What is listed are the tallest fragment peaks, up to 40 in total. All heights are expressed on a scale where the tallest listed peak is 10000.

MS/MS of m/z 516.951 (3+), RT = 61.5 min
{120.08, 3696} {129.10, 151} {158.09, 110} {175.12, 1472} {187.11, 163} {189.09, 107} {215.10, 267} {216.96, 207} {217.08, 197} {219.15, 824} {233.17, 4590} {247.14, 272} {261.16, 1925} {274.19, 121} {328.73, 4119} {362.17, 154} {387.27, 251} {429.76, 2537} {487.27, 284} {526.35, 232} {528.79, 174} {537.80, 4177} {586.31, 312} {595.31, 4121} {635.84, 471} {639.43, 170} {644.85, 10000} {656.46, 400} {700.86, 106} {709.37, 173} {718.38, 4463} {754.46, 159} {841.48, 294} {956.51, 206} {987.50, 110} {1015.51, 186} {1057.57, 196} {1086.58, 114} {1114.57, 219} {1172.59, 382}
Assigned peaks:
175.12	y(1) +R
274.19	y(2) +V
387.27	y(3) +L
656.46	y(5) +IR
328.73	y(5)++
429.76	y(7)++ +SD
487.27	y(8)++ +D
537.80	y(9)++ +T
595.31	y(10)++ +D
644.85	y(11)++ +V
718.38	y(12)++ +F
261.16	b(2) +IF
158.09	y(1)-NH3
526.35	y(4)-NH3
639.43	y(5)-NH3
754.46	y(6)-NH3
841.48	y(7)-NH3
956.51	y(8)-NH3
1057.57	y(9)-NH3
528.79	y(9)-H2O++
1172.59	y(10)-NH3
586.31	y(10)-H2O++
635.84	y(11)-H2O++
709.37	y(12)-H2O++
233.17	a(2)
187.11	internal-VD-CO
189.09	internal-DT-CO
215.10	internal-VD
217.08	internal-DT
219.15	internal-FV-CO
247.14	internal-FV
362.17	internal-FVD
120.08	immonium F
Rank 1: IFVDTDSDIRLVR (99%)
Molecular formula: C68H113N19O22
Intensity explained: 98%
Bonds covered: 10 of 12
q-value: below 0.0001
Source protein: Uridine-cytidine kinase-like 1 (Uckl1, Q91YL3)
Species: Mus musculus
Precursor neutral mass: 1547.831 Da

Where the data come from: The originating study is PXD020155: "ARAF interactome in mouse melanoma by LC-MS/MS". Sampled organism(s): Mus musculus. The study asks which proteins bind ARAF in NRAS-mutated mouse melanoma cells. Endogenous ARAF was immunoprecipitated from ARAF-only cells (BRAF and CRAF double knockout, 5 replicates) and from control cells with shRNA knockdown of ARAF (4 replicates). The immune complexes were compared by label-free quantitative LC-MS/MS. The sample: strain: NRAS-mutated mouse melanoma cells; material: cultured melanoma cells; medium: HAM F-12 with 10% fetal bovine serum; extract: anti-ARAF immunoprecipitation, on-bead tryptic digest. The digestion used trypsin. Instrument: Q Exactive HF-X, HCD.